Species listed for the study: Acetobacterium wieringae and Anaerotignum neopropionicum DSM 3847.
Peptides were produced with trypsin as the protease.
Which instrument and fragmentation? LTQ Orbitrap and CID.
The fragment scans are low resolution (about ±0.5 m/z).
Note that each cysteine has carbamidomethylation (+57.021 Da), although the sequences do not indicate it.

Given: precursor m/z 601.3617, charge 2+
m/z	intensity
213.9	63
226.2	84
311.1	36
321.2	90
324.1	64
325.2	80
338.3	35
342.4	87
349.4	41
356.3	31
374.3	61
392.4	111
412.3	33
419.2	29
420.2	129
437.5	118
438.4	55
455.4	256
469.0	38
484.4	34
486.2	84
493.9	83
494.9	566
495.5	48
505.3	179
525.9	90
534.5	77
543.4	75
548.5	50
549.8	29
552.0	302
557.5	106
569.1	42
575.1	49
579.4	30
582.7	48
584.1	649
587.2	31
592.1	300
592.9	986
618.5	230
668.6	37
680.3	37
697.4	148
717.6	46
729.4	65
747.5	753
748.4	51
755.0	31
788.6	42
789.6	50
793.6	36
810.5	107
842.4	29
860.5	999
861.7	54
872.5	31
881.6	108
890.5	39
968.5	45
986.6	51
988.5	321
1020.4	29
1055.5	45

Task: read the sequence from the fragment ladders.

The precursor has m/z 601.3617 and charge 2+, which gives a neutral mass of 1200.709 Da.

y series, read from the C-terminus, starting from water plus a proton (19.018):
y? 321.2: +302.2 = a stretch of undetermined residues
y? 392.4: +71.2 = A
y? 505.3: +112.9 = L/I
y? 618.5: +113.2 = L/I
y? 747.5: +129.0 = E
y? 860.5: +113.0 = L/I
y? 988.5: +128.0 = K/Q
MH+ - last y ion: 213.2 = possibly G + R, or N + V

b ions, from the N-terminus, starting at a proton (1.007):
b? 342.4: +341.4 = a stretch of undetermined residues
b? 455.4: +113.0 = L/I
b? 584.1: +128.7 = E
b? 697.4: +113.3 = L/I
b? 810.5: +113.1 = L/I
b? 881.6: +71.1 = A
b? 968.5: +86.9 = S
b? 1055.5: +87.0 = S
Step from the final b ion to the whole peptide (MH+ - H2O): 128.2 = K/Q

Together the steps give [213.2](K/Q)LELLASS(K/Q), with each open stretch written as its mass. L = Leu or Ile.

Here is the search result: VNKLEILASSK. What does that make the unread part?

The gap of 213.2 is VN, calculated 213.111.
The peptide's calculated mass is 1200.708 Da.

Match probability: 0.99
Peak labels: 321.2 is y3, 324.1 is b3-H2O, 325.2 is b3-NH3, 342.4 is b3, 392.4 is y4, 437.5 is b4-H2O, 455.4 is b4, 494.9 is y9++, 505.3 is y5, 552.0 is y10++, 584.1 is b5, 592.1 is precursor-H2O++, 618.5 is y6, 680.3 is b6-NH3, 697.4 is b6, 729.4 is y7-H2O, 747.5 is y7, 748.4 is y7 isotope, 793.6 is b7-NH3, 810.5 is b7, 860.5 is y8, 861.7 is y8 isotope, 881.6 is b8, 968.5 is b9, 988.5 is y9, 1055.5 is b10